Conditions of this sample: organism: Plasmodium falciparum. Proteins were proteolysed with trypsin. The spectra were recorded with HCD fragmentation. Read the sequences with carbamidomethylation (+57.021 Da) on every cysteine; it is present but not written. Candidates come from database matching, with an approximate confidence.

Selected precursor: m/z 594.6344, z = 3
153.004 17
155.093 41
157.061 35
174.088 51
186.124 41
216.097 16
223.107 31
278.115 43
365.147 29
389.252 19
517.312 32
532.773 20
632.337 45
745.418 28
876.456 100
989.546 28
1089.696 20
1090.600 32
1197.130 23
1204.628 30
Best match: NSYNVNTIMLDQNKK - 98%
Modifications: none; Calculated mass: 1780.8778 Da; Matched intensity: 67%; Cleavages seen: 9 of 14; Neutral mass: 1780.881 Da; Order not shown by the fragments: N1-Y3, N4-V5, N13-K15
Assigned peaks: 174.088: a2, 216.097: int. NT, 278.115: int. YN, 365.147: b3, 389.252: y3, 517.312: y4, 632.337: y5, 745.418: y6, 876.456: y7, 989.546: y8, 1090.600: y9, 1204.628: y10